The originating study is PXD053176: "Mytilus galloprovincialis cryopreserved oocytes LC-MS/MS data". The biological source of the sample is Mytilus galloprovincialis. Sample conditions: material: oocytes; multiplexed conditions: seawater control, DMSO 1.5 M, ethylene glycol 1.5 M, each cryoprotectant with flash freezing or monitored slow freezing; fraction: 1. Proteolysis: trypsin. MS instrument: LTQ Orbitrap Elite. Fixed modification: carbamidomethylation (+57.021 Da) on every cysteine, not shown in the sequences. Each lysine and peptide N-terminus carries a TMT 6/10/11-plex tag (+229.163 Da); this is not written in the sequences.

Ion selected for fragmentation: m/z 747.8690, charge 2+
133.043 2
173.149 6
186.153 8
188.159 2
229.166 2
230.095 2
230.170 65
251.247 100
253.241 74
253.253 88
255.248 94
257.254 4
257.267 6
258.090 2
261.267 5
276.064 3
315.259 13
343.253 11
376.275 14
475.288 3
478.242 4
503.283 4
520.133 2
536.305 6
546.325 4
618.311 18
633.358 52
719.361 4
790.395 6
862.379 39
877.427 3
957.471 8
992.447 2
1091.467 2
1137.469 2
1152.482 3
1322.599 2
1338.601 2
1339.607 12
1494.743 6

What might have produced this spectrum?
LCDEDPCK - 0.99

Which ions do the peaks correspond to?
mz,ion
230.170,whole tag
633.358,y3
862.379,b5
618.311,b3
376.275,y1
315.259,a1
343.253,b1
536.305,y2
503.283,b2
877.427,y5
1152.482,y7
475.288,a2
133.043,C(cam) immonium
520.133,int. CDED
992.447,y6

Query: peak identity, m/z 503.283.
At m/z 503.283: b2, corresponding to the first 2 residues (LC), charge 1+.